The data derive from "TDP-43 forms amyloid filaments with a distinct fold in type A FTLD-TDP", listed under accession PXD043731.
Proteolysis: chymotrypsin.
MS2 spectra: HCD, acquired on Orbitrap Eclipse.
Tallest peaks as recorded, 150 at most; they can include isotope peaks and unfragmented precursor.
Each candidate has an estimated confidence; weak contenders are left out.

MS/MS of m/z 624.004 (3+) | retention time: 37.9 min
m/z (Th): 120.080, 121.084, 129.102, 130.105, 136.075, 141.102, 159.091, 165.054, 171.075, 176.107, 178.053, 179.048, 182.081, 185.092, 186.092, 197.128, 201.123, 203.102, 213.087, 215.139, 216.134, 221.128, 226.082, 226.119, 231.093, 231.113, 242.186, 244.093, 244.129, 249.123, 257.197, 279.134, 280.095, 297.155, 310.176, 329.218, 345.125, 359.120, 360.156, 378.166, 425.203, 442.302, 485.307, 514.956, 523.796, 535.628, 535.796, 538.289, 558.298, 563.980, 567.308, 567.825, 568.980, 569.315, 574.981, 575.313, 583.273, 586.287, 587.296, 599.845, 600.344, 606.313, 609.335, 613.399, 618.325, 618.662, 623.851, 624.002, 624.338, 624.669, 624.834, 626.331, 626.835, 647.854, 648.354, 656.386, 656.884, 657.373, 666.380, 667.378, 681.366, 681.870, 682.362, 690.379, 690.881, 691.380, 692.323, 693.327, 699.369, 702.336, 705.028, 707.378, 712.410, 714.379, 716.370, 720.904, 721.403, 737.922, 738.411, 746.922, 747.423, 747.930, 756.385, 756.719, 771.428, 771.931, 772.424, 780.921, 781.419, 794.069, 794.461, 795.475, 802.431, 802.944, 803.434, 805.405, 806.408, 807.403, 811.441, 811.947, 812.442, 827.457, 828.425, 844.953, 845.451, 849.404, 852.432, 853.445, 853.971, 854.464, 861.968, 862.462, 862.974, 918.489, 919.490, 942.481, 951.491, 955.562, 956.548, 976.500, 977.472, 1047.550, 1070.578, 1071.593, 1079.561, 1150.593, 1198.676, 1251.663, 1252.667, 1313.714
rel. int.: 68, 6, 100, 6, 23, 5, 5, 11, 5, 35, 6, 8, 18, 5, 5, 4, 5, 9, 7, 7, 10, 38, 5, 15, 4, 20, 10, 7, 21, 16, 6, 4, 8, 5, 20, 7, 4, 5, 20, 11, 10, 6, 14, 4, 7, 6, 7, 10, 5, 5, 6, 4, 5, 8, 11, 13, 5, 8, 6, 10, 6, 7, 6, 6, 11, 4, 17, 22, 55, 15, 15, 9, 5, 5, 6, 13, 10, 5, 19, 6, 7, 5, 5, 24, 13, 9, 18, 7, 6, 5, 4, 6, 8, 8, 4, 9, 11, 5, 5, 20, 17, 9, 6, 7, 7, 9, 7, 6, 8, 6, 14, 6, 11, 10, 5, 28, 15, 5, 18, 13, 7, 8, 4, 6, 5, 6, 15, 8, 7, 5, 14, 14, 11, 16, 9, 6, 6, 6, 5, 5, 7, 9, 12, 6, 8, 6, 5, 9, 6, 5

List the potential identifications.
FTELKDDQVKKIDKY
Est. probability: 0.99

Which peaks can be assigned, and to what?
[(182.081, "y1"), (310.176, "y2"), (425.203, "y3"), (538.289, "y4"), (666.380, "y5"), (1251.663, "y10"), (626.331, "y10 2+"), (690.379, "y11 2+"), (746.922, "y12 2+"), (811.441, "y13 2+"), (861.968, "y14 2+"), (574.981, "y14 3+"), (249.123, "b2"), (378.166, "b3"), (849.404, "b7"), (977.472, "b8"), (780.921, "b13 2+"), (844.953, "b14 2+"), (681.366, "y11-H2O 2+"), (737.922, "y12-H2O 2+"), (738.411, "y12-NH3 2+"), (802.431, "y13-H2O 2+"), (231.113, "b2-H2O"), (360.156, "b3-H2O"), (716.370, "b6-H2O"), (221.128, "a2"), (618.325, "parent-NH3 3+"), (624.002, "parent 3+"), (359.120, "internal DDQ"), (485.307, "internal KKID"), (120.080, "imm. F"), (136.075, "imm. Y"), (121.084, "imm. F iso1"), (575.313, "y14 3+ iso1"), (618.662, "parent-NH3 3+ iso1"), (626.835, "y10 2+ iso1"), (667.378, "y5 iso1"), (681.870, "y11-H2O 2+ iso1"), (690.881, "y11 2+ iso1"), (691.380, "y11 2+ iso2"), (747.423, "y12 2+ iso1"), (747.930, "y12 2+ iso2"), (781.419, "b13 2+ iso1"), (811.947, "y13 2+ iso1"), (812.442, "y13 2+ iso2"), (845.451, "b14 2+ iso1"), (862.462, "y14 2+ iso1"), (1252.667, "y10 iso1")]